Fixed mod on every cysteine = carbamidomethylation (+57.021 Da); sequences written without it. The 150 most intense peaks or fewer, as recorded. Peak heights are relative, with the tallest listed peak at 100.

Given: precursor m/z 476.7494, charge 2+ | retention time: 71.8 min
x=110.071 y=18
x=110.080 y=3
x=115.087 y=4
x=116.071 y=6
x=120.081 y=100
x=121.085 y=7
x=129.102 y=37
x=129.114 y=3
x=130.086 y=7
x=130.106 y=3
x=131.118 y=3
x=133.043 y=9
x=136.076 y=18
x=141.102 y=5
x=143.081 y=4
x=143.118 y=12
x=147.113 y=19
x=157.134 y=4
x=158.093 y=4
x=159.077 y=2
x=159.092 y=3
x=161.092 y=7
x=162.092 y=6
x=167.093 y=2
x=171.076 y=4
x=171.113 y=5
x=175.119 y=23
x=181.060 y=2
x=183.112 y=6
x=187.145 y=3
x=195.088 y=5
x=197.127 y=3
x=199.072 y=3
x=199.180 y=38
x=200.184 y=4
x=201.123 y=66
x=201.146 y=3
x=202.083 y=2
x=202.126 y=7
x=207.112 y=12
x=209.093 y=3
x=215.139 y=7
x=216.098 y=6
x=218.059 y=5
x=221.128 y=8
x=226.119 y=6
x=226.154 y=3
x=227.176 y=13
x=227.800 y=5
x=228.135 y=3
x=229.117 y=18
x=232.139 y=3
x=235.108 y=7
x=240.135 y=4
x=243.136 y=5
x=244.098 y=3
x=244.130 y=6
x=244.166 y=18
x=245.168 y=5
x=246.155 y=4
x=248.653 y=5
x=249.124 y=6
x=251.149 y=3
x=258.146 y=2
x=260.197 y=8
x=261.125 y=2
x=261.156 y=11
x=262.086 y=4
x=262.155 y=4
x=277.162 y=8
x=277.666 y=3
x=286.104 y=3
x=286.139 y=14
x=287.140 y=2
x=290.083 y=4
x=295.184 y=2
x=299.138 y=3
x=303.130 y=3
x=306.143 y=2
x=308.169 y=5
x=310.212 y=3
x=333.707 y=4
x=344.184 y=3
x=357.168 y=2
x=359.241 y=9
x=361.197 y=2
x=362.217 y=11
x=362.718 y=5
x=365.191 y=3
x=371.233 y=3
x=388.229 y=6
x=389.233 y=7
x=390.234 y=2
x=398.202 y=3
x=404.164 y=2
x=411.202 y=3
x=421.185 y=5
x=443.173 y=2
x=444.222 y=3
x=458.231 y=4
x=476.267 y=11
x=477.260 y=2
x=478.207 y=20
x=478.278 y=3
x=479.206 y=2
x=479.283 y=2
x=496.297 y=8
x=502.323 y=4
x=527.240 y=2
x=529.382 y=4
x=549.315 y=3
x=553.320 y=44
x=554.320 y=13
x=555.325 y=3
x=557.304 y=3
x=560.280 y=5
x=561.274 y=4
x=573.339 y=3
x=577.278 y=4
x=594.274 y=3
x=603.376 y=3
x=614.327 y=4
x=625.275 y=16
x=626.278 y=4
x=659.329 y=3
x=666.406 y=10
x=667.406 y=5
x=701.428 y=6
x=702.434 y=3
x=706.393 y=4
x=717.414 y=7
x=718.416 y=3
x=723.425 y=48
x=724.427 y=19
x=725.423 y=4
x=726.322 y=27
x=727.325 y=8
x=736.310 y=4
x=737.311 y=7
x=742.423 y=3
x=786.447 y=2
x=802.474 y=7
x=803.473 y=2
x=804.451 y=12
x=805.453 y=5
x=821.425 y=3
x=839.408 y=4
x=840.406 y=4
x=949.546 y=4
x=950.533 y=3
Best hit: LLTFGCNK (high)
Modified residues: only the fixed ones
Calculated monoisotopic mass: 951.4848 Da
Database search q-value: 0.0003
Protein match: Serine/threonine-protein kinase Nek9 (Nek9, Q8K1R7)
Taxon: Mus musculus
Order not fixed by the main ion series: F4-G5
Fragment assignments:
| m/z | ion |
|---|---|
| 147.113 | y(1) |
| 261.156 | y(2) |
| 421.185 | y(3) |
| 625.275 | y(5) |
| 726.322 | y(6) |
| 839.408 | y(7) |
| 227.176 | b(2) |
| 129.102 | y(1)-18 |
| 130.086 | y(1)-17 |
| 244.130 | y(2)-17 |
| 411.202 | y(7)-18^2+ |
| 310.212 | b(3)-18 |
| 199.180 | a(2) |
| 306.143 | internal TFG |
| 120.081 | imm F |
| 133.043 | imm C(cam) |
| 121.085 | imm F iso1 |
| 130.106 | y(1)-18 iso1 |
| 200.184 | a(2) iso1 |
| 626.278 | y(5) iso1 |
| 727.325 | y(6) iso1 |
| 840.406 | y(7) iso1 |

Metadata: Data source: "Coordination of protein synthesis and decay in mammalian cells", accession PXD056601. Sample from Mus musculus. The digest was prepared with trypsin. MS/MS on Orbitrap Exploris 480, fragmentation by HCD.